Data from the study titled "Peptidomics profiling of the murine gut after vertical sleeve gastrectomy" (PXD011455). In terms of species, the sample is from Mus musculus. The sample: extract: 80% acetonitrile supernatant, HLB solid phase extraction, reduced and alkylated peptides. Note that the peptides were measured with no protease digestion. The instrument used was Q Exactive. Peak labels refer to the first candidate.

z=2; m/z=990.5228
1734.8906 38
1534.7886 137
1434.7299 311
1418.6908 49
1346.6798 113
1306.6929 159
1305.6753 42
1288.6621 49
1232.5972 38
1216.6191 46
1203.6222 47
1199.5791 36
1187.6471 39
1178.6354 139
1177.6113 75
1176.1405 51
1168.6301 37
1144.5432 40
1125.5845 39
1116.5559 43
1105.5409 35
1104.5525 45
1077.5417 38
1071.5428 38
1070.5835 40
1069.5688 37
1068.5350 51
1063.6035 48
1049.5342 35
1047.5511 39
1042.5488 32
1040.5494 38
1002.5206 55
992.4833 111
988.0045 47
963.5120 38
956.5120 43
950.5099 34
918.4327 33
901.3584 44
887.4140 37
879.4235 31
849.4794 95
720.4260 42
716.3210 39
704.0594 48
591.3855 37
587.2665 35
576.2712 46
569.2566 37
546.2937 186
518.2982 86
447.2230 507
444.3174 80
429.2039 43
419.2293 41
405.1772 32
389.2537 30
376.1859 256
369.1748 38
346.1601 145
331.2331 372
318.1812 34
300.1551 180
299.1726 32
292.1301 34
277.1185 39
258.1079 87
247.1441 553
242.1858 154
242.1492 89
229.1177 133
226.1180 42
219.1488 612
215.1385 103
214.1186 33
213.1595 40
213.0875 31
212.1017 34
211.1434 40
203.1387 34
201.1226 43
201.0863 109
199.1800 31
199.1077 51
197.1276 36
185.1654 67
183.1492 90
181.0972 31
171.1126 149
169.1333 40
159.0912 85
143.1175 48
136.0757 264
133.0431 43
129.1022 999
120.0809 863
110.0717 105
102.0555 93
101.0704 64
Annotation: 203.1387 y2; 331.2331 y3; 444.3174 y4; 591.3855 y5; 720.4260 y6; 247.1441 b2; 376.1859 b3; 447.2230 b4; 546.2937 b5; 219.1488 a2; 419.2293 a4; 518.2982 a5; 300.1551 int(VEA); 389.2537 int(FLK); 405.1772 int(QEF); 101.0704 Q immonium; 102.0555 E immonium; 120.0809 F immonium
Sequence: FVEAVEQDTLQEFLKLA [confident]
Chemical formula: C91H142N20O29
Calculated mass: 1979.0252 Da
Precursor error: +3.0 ppm
Intensity explained: 40%
Observed mass: 1979.031 Da
Residues whose order the peaks leave open: F1-V2, E6-Q11, L16-A17